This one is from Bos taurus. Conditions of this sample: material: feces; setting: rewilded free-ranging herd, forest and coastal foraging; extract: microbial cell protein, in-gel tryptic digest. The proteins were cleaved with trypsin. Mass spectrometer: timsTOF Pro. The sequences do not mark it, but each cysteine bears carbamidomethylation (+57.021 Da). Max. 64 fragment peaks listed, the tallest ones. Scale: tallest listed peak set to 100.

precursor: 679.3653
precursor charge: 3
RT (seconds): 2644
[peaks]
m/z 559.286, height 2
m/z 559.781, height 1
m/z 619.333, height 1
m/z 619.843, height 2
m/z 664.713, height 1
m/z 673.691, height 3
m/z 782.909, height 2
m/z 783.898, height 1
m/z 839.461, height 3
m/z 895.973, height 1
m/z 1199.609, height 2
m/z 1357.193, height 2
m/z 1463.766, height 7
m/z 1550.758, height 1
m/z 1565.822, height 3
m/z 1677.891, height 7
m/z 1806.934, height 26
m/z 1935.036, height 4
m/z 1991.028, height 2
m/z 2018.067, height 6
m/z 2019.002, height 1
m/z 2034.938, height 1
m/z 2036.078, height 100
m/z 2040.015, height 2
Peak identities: 619.333 = y10 2+, 1463.766 = y12, 782.909 = y13 2+, 1677.891 = y14, 839.461 = y14 2+, 1806.934 = y15, 1935.036 = y16, 673.691 = p-NH3 3+, 2036.078 = p
Potential peptides:
  TKELTPEVRENFINFAK	90%
Chemical formula: C92H146N24O28 | Theoretical neutral mass: 2035.0738 Da | Precursor mass error: +0.1 ppm | Matched intensity: 85% | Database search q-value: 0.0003 | Protein match: Lipocalin 2 (LCN2, E1B6Z6) | Residues: 178-194 | Protein's organism: Bos taurus | Residues the ladder does not order: P6-E7, V8-K17